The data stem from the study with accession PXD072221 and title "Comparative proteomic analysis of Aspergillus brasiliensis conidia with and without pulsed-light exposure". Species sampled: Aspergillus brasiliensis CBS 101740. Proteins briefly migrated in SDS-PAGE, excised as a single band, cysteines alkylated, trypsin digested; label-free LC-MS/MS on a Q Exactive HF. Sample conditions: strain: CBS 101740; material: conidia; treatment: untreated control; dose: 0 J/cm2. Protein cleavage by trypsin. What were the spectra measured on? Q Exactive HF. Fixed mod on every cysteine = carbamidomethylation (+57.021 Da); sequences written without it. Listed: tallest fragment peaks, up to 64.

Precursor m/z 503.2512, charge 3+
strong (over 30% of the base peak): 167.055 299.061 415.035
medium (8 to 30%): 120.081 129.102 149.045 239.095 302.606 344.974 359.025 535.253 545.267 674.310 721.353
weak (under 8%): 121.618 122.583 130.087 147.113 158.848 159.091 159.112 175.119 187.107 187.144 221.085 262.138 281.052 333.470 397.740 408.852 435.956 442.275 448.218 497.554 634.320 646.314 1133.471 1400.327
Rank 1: RSVSDEISVSWDK (0.99)
Chemical formula: C64H102N18O24; Calculated mass: 1506.7314 Da; Share of listed intensity explained: 24%; Cleavages seen: 8 of 12; Protein match: Nephrocystin 3-like N-terminal domain-containing protein (ASPBRDRAFT_162737, A0A1L9U5M6); Taxon: Aspergillus brasiliensis; Observed mass: 1506.732 Da; Residues the ladder does not order: R1-D5
Fragment annotation: [(129.102, "y1-H2O"), (130.087, "y1-NH3"), (147.113, "y1"), (159.091, "imm W"), (262.138, "y2"), (448.218, "y3"), (535.253, "y4"), (545.267, "b5"), (634.320, "y5"), (646.314, "a6"), (674.310, "b6"), (721.353, "y6")]